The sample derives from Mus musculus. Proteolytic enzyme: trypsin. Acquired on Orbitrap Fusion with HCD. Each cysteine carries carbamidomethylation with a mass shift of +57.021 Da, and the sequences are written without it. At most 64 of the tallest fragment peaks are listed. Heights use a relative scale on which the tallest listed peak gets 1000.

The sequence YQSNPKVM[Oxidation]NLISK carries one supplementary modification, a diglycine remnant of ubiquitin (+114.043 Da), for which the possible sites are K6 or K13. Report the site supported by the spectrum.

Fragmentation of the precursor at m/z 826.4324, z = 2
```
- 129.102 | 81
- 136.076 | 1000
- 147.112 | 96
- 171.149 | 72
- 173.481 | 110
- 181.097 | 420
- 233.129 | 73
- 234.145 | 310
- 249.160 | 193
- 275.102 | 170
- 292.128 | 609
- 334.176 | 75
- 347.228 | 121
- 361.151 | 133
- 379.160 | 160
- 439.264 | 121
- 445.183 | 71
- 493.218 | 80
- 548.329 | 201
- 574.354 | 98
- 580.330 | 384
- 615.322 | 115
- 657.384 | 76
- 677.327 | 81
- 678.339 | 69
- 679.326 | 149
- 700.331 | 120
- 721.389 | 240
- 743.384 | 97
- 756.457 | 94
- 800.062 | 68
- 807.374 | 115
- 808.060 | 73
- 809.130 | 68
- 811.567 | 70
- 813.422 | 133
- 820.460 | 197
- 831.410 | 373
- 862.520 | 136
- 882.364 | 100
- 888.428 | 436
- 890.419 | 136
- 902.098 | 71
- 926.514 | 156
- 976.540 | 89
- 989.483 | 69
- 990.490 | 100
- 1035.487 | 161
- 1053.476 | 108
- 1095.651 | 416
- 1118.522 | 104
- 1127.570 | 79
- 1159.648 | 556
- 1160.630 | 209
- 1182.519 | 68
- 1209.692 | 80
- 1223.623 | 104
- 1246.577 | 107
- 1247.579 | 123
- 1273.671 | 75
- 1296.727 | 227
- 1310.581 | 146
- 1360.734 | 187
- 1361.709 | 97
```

y2+ at 234.145, y6+ at 721.389 and y7+ at 820.460 will fit K6 but will not fit K13. The modification is placed on K6, which gives YQSNPK[GG]VM[Oxidation]NLISK.

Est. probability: 90%
What each peak is: y1-H2O+ (129.102), Y immonium (136.076), y1+ (147.112), y2+ (234.145), b2-NH3+ (275.102), b2+ (292.128), y3+ (347.228), b3-H2O+ (361.151), b3+ (379.160), int(PK[GG]V) (439.264), y9-CH4SO++ (548.329), y5+ (574.354), y9++ (580.330), y6+ (721.389), y7-CH4SO+ (756.457), int(PK[GG]VM[Oxidation]NL) (813.422), y7+ (820.460), y9-CH4SO+ (1095.651), y9+ (1159.648), y10-CH4SO+ (1209.692), y11-CH4SO+ (1296.727), y11+ (1360.734)